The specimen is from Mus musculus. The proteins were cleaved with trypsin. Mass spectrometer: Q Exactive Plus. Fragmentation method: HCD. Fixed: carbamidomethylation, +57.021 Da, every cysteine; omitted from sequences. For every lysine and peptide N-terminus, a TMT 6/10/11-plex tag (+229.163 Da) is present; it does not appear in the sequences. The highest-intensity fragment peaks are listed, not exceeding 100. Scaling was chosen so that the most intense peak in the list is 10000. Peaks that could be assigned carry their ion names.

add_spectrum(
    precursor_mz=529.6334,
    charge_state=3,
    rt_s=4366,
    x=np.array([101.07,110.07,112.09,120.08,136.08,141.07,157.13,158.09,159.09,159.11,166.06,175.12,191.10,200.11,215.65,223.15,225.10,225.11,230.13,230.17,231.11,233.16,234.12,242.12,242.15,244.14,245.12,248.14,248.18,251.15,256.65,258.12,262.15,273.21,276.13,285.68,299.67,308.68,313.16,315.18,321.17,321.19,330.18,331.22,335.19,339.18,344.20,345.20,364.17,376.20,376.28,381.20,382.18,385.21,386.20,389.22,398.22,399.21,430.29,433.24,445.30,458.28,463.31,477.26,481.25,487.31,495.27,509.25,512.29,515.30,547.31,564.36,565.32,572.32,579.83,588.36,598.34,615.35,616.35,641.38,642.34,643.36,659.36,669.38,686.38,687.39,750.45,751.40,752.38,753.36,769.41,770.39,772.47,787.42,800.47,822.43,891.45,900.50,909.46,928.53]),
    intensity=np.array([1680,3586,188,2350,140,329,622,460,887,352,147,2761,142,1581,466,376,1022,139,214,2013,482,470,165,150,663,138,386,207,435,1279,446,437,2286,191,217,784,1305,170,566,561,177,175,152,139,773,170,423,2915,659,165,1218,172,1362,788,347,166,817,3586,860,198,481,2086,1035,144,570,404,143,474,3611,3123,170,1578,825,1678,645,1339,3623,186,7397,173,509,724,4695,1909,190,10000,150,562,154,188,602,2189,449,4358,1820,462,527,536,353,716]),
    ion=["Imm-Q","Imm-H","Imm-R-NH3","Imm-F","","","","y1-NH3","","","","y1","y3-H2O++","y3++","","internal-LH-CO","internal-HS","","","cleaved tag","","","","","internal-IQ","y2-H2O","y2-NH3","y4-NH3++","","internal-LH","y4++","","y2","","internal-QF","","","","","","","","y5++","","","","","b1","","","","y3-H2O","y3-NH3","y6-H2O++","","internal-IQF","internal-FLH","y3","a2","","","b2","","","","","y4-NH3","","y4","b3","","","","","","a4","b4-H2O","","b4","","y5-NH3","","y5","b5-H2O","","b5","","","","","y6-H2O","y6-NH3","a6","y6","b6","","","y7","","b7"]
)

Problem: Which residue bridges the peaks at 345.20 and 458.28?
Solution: The residue matching the gap of 113.08 is leucine or isoleucine (L/I), residue mass 113.08.

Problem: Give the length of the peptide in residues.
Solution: Residues: 12.

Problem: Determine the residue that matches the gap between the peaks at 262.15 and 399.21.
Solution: A difference of 137.06 is observed; it matches histidine (H), residue mass 137.06.

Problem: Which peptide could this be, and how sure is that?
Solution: DIGTAIQFLHSR
Assignment confidence: 0.99
Also possible: nothing close

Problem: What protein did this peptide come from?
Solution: MAP kinase-activated protein kinase 3 (Mapkapk3, Q3UMW7), residues 151 to 162.

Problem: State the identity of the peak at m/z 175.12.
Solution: Peak m/z 175.12 -> y1: the last residue (R), charge 1+.

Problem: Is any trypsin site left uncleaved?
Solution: No.